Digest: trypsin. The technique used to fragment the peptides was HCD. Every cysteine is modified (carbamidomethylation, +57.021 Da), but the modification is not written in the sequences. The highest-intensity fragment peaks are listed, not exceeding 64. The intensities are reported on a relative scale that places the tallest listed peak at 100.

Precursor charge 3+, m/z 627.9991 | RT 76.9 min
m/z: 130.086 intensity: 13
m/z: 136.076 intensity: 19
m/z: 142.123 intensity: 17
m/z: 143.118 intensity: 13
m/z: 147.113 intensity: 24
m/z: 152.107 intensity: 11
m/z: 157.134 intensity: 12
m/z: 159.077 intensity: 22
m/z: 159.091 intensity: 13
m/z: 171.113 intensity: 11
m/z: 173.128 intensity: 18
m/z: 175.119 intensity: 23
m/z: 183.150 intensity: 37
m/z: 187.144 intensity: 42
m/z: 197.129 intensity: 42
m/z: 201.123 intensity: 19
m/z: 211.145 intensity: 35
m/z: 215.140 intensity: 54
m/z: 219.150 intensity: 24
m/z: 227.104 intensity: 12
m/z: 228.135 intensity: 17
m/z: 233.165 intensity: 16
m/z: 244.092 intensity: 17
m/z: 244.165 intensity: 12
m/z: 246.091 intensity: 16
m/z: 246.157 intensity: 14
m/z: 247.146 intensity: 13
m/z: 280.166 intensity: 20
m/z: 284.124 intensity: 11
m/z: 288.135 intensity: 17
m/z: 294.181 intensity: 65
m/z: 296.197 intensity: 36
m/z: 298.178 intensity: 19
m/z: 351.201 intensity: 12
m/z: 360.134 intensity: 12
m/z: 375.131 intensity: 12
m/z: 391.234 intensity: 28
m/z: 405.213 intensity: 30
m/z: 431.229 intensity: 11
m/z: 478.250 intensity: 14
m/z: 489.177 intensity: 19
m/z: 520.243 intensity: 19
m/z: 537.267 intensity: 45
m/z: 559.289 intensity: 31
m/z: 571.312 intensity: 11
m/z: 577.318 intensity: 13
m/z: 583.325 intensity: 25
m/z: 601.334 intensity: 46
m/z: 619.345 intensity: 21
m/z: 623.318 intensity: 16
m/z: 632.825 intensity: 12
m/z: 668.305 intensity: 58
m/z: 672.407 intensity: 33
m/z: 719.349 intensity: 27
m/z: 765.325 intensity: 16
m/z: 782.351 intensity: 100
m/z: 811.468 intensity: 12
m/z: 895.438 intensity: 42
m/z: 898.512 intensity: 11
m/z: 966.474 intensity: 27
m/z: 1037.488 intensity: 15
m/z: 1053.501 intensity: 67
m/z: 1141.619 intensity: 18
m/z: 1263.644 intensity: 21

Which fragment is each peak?
147.113 = y1, 294.181 = y2, 537.267 = y4, 668.305 = y5, 782.351 = y6, 895.438 = y7, 966.474 = y8, 1053.501 = y9, 1263.644 = y11, 215.140 = b2, 619.345 = b6, 130.086 = y1-NH3, 405.213 = y3-H2O, 520.243 = y4-NH3, 765.325 = y6-NH3, 623.318 = y11-H2O++, 197.129 = b2-H2O, 296.197 = b3-H2O, 601.334 = b6-H2O, 811.468 = b8-H2O, 898.512 = b9-H2O, 187.144 = a2, 159.077 = internal-GT, 173.128 = internal-TV-CO, 183.150 = internal-PL-CO, 201.123 = internal-TV, 211.145 = internal-PL, 219.150 = internal-VF-CO, 228.135 = internal-LN, 244.092 = internal-NE, 246.091 = internal-NM, 247.146 = internal-VF, 280.166 = internal-PLS-H2O, 298.178 = internal-PLS, 360.134 = internal-NMN, 375.131 = internal-MNE, 489.177 = internal-NMNE

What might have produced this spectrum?
LTVFGTPLSALNMNEFK (99%)

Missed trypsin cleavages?
Count: 0.

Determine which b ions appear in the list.
b2 and b6.